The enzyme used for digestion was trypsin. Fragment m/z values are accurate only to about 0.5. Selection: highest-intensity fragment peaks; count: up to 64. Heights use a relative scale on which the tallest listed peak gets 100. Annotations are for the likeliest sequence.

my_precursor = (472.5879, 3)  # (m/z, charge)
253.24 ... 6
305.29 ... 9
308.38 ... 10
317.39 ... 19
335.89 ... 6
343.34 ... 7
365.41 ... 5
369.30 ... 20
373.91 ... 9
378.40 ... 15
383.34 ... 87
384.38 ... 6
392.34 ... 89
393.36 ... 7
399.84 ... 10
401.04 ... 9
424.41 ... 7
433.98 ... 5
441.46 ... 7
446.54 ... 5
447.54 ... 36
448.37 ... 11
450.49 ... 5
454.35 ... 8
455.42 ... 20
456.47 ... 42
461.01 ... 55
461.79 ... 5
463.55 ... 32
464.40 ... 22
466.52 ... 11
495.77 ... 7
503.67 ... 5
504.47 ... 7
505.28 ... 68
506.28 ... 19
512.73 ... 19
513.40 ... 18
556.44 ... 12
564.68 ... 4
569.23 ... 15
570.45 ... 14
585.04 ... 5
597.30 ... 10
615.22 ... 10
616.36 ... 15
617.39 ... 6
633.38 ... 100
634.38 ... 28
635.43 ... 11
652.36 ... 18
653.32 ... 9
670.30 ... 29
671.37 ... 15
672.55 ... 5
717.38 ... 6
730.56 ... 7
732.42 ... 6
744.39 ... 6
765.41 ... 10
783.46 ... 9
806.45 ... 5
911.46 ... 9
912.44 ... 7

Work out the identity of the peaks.
305.29 is y(3) +ASK, 505.28 is y(5) +IS, 253.24 is y(5)++, 633.38 is y(6) +Q, 317.39 is y(6)++, 373.91 is y(7)++ +I, 424.41 is y(8)++ +T, 569.23 is b(6), 670.30 is b(7) +T, 783.46 is b(8) +I, 911.46 is b(9) +Q, 456.47 is b(9)++, 512.73 is b(10)++ +I, 556.44 is b(11)++ +S, 616.36 is y(6)-NH3, 765.41 is b(8)-H2O, 383.34 is b(8)-H2O++, 447.54 is b(9)-H2O++, 392.34 is b(8)++ or y(4), 506.28 is y(5) iso1, 617.39 is y(6)-NH3 iso1, 634.38 is y(6) iso1, 671.37 is b(7) iso1, 912.44 is b(9) iso1

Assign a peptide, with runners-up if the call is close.
NPQTGATIQISASK
Assignment confidence: very strong

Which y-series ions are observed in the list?
y3, y5, y6, y7 and y8.

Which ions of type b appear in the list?
b6, b7, b8, b9, b10 and b11.